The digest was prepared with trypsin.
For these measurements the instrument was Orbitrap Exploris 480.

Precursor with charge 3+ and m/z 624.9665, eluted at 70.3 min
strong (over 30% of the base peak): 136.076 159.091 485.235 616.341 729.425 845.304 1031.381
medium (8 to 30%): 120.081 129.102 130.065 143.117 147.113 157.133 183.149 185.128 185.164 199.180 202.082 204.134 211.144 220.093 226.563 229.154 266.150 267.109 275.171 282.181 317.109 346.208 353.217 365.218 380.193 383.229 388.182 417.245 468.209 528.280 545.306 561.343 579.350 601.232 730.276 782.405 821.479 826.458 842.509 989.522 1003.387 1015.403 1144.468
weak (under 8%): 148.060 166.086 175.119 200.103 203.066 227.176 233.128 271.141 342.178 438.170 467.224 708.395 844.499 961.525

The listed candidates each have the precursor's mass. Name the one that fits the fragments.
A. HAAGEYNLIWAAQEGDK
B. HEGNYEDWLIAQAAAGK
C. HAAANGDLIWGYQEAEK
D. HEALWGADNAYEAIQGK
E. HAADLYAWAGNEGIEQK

Answer: B

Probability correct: 0.99
Ion assignments: 159.091 [Imm-W], 845.304 [b7+], 136.076 [Imm-Y], 729.425 [y8+], 616.341 [y7+], 1031.381 [b8+], 129.102 [y1-H2O+], 1144.468 [b9+], 157.133 [internal IA-CO], 275.171 [y3+], 417.245 [y5+], 199.180 [internal LI-CO], 545.306 [y6+], 346.208 [y4+], 204.134 [y2+], 185.128 [internal IA], 365.218 [y8++], 842.509 [y9+], 601.232 [b5+], 147.113 [y1+], 730.276 [b6+], 528.280 [y6-NH3+], 267.109 [b2+], 1003.387 [a8+], 271.141 [internal AQA], 342.178 [internal AQAA], 200.103 [internal AQ], 227.176 [internal LI], 438.170 [b4+]